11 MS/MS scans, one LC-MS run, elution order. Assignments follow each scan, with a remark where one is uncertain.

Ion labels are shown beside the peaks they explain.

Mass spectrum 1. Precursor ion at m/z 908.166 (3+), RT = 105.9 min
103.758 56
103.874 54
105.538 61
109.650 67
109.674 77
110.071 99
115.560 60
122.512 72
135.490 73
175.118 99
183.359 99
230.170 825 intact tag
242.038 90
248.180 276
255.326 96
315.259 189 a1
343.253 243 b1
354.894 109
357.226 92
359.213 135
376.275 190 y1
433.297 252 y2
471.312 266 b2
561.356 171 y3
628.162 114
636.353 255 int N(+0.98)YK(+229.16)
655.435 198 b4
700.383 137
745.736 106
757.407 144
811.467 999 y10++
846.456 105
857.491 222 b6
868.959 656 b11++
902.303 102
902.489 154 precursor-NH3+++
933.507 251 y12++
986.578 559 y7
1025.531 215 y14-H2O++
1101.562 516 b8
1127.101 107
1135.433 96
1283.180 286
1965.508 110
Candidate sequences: {"(+229.16)-LQIASDEN(+0.98)YK(+229.16)DPTNLQGK(+229.16)": "99%"}
Modifications: a TMT 6/10/11-plex tag on the N-terminus, deamidation on N8, a TMT 6/10/11-plex tag on K10 and a TMT 6/10/11-plex tag on K18
Elemental formula: C111[13C]12H199N26[15N]3O39
Protein: Spectrin alpha, non-erythrocytic 1 (SPTAN1, A0ABI8AFI9)
Location: 64-81

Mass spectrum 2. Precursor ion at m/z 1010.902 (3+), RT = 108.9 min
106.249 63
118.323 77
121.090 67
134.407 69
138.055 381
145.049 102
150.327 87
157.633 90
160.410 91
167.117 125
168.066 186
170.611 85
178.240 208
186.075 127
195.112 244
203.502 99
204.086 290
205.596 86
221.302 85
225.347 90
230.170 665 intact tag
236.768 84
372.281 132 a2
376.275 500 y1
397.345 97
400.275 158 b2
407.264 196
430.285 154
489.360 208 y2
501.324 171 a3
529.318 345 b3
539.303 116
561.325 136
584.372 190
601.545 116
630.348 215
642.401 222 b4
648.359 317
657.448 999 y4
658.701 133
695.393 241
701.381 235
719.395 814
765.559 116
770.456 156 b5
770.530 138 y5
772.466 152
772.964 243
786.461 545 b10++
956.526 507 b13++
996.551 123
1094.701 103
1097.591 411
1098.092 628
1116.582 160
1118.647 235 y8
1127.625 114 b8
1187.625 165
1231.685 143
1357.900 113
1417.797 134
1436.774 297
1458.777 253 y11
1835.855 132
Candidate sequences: {"(+229.16)-GLELQTQQSK(+229.16)PQDTSC(+57.02)LPALK(+229.16) selected as M+1": "99%"}
Modifications: a TMT 6/10/11-plex tag on the N-terminus, a TMT 6/10/11-plex tag on K10, carbamidomethylation on C16 and a TMT 6/10/11-plex tag on K21
Elemental formula: C123[13C]12H228N31[15N]3O41S
Protein: Pitrilysin metalloproteinase 1 (PITRM1, A0ABI7Z466)
Location: 539-559

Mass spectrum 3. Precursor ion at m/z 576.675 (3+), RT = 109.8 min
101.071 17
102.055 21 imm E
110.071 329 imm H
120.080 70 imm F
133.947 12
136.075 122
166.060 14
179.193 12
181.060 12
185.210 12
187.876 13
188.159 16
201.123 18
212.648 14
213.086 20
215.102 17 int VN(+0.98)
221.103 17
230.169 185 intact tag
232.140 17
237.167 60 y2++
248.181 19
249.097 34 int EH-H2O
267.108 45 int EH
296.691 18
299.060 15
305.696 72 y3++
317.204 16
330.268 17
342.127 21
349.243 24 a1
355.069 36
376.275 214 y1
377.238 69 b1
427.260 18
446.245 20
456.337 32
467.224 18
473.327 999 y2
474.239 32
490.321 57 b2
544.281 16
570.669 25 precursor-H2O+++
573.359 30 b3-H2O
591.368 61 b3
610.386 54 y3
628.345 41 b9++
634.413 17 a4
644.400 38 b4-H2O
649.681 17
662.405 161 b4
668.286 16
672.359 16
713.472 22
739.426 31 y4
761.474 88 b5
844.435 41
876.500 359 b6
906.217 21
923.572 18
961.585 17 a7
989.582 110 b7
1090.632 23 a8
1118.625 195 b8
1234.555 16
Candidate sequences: {"(+229.16)-FLTAVN(+0.98)LEHPK(+229.16)": "99%"}
Modifications: a TMT 6/10/11-plex tag on the N-terminus, deamidation on N6 and a TMT 6/10/11-plex tag on K11
Elemental formula: C75[13C]8H132N16[15N]2O21
Protein: DSBA-like thioredoxin domain-containing protein (GSTK1, A0ABI7Y9V5)
Location: 102-112

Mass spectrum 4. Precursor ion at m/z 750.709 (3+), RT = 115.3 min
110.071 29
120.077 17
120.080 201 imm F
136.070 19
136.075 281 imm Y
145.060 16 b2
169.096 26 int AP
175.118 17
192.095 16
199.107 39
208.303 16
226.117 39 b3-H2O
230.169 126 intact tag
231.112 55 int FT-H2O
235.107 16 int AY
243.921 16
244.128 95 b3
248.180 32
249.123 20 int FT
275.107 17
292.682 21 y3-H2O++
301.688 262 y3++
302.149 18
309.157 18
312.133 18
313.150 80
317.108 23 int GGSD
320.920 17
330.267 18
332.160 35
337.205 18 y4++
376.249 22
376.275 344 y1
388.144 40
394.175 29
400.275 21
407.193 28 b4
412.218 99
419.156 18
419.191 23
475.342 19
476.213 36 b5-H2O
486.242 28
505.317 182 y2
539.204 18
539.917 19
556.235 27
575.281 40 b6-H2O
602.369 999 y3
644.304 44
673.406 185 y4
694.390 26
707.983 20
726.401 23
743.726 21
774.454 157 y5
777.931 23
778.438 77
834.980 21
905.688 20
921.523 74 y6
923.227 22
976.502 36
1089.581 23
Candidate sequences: {"SGVYSVSVGGSDAYFTAPEK(+229.16)": "90%"}
Modifications: a TMT 6/10/11-plex tag on K20
Elemental formula: C98[13C]4H153N22[15N]O34
Protein: Pentraxin family member (CRP, A0ABI7XJI2)
Location: 87-106

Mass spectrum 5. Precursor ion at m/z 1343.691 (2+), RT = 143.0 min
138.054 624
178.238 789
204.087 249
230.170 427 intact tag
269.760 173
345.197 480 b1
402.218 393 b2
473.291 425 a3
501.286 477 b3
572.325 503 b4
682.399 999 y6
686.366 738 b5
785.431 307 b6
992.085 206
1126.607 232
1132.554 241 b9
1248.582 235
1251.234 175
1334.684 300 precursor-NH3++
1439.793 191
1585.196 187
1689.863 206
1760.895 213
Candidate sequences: {"(+229.16)-DGVANVSMEDSLIALSGDHSIIGR selected as M+1": "90%"}
Modifications: a TMT 6/10/11-plex tag on the N-terminus
Elemental formula: C110[13C]4H190N31[15N]O40S

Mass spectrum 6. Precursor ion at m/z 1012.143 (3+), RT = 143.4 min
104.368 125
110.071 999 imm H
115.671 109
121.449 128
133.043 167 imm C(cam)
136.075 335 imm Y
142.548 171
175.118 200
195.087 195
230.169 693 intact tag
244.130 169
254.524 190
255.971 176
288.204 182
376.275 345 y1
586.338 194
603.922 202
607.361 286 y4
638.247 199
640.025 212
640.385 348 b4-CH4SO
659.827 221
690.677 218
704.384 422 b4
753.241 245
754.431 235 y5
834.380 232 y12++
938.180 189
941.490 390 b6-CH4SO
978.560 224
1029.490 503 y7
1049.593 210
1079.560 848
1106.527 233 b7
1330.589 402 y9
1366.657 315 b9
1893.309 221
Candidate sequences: {"(+229.16)-DM(+15.99)LVWDTPYHTVWDC(+57.02)DFSSGK(+229.16) selected as M+1": "90%"}
Modifications: a TMT 6/10/11-plex tag on the N-terminus, oxidation on M2, carbamidomethylation on C15 and a TMT 6/10/11-plex tag on K21
Elemental formula: C131[13C]8H199N29[15N]2O41S2
Protein: Acetyl-coenzyme A synthetase (ACSS1, A0ABI7VY41)
Location: 142-162

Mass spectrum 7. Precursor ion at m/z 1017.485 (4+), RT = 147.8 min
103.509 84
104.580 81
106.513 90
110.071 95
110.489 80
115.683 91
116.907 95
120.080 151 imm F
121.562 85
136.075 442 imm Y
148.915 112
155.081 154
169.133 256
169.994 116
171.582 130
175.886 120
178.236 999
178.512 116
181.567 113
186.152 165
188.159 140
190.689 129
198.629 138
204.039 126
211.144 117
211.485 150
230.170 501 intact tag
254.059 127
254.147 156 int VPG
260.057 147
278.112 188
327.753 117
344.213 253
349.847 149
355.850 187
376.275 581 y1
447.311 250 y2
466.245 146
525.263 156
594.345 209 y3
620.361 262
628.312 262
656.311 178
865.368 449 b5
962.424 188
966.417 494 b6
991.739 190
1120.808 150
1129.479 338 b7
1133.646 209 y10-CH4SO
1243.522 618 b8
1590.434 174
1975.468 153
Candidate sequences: {"(+229.16)-C(+57.02)WSSDTYNPVPGVMDGVPSANNYQGGFGATLM(+15.99)AK(+229.16) selected as M+1": "55%"}

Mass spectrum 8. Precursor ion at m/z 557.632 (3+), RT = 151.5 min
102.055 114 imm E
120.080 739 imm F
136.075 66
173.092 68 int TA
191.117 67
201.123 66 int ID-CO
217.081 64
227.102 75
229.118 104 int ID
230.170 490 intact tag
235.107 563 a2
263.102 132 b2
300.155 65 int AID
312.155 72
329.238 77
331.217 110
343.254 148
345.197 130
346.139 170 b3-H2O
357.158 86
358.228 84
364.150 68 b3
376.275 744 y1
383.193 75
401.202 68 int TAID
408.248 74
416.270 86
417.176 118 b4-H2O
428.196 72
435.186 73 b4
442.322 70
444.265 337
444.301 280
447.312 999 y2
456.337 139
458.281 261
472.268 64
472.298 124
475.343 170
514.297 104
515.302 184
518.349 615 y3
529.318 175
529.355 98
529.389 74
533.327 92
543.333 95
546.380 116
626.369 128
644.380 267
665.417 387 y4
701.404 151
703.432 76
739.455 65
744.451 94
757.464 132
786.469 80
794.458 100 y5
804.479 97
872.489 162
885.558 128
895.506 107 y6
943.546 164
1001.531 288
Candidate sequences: {"DFTAIDLTEFAAK(+229.16)": "99%"}
Modifications: a TMT 6/10/11-plex tag on K13
Elemental formula: C74[13C]4H120N15[15N]O24
Protein: Acetyl-CoA acyltransferase 2 (ACAA2, A0ABI7Y556)
Location: 26-38

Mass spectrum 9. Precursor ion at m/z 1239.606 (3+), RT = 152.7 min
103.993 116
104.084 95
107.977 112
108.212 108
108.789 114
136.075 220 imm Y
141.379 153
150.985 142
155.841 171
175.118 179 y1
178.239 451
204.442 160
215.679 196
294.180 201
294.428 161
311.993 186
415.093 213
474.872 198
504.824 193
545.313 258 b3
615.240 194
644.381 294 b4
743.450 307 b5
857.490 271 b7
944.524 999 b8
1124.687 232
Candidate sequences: {"(+229.16)-VESVVGGSPLTYQFYLAAPWGAC(+57.02)YGASHDLDR selected as M+1": "60%"}

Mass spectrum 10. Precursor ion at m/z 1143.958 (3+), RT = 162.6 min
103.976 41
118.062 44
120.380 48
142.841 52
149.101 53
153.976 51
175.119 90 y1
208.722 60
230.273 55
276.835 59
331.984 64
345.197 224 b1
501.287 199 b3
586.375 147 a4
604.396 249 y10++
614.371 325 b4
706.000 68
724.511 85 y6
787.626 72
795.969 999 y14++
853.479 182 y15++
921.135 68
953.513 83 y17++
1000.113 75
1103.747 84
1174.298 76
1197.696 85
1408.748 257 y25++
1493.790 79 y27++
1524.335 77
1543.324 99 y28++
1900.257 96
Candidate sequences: {"(+229.16)-DVGLPLC(+57.02)QALVEAEN(+0.98)GNPDRVVELLLPIR": "90%"}
Modifications: a TMT 6/10/11-plex tag on the N-terminus, carbamidomethylation on C7 and deamidation on N15
Elemental formula: C148[13C]4H254N39[15N]O47S
Protein: Tetratricopeptide repeat protein 38 (TTC38, A0ABI8A2Z4)
Location: 348-376

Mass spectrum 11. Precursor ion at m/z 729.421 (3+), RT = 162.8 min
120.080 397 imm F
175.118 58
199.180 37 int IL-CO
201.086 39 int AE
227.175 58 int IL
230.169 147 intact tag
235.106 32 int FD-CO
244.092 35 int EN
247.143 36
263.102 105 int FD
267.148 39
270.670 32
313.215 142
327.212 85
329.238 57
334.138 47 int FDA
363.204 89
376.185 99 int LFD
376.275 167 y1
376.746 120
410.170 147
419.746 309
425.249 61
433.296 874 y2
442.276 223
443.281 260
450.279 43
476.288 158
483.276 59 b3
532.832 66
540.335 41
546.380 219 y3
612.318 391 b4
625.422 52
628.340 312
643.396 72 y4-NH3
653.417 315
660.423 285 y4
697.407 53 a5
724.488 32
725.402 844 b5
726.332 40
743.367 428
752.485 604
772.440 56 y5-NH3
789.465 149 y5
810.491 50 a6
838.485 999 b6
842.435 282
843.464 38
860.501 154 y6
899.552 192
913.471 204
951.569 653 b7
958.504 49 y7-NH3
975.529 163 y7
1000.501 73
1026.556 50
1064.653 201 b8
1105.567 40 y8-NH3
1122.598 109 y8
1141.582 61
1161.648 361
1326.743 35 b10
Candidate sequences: {"(+229.16)-N(-17.03)GVEILLLFDAENLGK(+229.16)": "70%"}

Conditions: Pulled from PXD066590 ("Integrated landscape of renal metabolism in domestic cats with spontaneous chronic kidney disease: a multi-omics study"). Species sampled: Felis catus. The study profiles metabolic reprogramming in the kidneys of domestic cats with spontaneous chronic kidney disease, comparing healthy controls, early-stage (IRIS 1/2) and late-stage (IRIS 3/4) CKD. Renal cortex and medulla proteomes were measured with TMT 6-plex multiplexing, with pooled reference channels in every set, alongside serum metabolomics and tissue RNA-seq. Sample conditions: material: kidney cortex. For digestion, trypsin was used. Spectra were acquired on Orbitrap Fusion Lumos.